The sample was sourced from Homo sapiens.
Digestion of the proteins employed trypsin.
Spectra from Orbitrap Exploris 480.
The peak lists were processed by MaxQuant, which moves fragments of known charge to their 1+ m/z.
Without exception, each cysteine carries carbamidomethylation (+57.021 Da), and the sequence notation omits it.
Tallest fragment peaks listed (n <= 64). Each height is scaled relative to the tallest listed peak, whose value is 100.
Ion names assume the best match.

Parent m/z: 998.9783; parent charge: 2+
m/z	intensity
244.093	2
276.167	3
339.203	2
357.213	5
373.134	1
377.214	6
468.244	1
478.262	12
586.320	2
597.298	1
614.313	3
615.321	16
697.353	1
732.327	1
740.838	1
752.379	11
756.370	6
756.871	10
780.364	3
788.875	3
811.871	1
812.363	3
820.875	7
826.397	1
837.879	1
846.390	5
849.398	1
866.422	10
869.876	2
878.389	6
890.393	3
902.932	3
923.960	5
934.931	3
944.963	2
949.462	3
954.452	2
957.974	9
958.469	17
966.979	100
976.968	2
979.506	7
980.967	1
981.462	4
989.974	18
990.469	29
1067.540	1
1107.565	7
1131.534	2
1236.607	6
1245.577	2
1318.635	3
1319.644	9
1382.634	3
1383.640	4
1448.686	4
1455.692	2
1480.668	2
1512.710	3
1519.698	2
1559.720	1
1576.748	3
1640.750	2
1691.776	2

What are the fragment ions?
276.17	y2 +TR
377.21	y3 +T
478.26	y4 +T
615.32	y5 +H
752.38	y6 +H
866.42	y7 +N
979.51	y8 +L
1107.57	y9 +Q
1236.61	y10 +E
1383.64	y11 +M[+15.9949]
1640.75	y13 +QE
820.88	y13^2+
878.39	y14^2+ +D
934.93	y15^2+ +L
357.21	b3 +KLD
614.31	b5 +QE
890.39	b7 +M[+15.9949]E
1131.53	b9 +QL
1245.58	b10 +N
1382.63	b11 +H
1519.70	b12 +H
849.40	y7-17
1319.64	y11-64
1448.69	y12-64
1576.75	y13-64
788.88	y13-64^2+
811.87	y13-18^2+
812.36	y13-17^2+
1691.78	y14-64
846.39	y14-64^2+
869.88	y14-17^2+
902.93	y15-64^2+
339.20	b3-18
468.24	b4-17
697.35	b6-64
826.40	b7-64
954.45	b8-64
1067.54	b9-64
1318.64	b11-64
1455.69	b12-64
586.32	a5
966.98	p-64^2+
989.97	p-18^2+
990.47	p-17^2+
244.09	internal DQ
373.13	internal DQE

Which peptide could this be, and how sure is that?
KLDQEM[+15.9949]EQLNHHTTTR (high)

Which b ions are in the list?
b3, b5, b7, b9, b10, b11 and b12.

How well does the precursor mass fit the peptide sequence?
Using the theoretical m/z of 998.9789, one obtains an error of -0.6 ppm.

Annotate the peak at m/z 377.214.
What appears at m/z 377.214 is y3, namely the last 3 residues (TTR), charge 1+.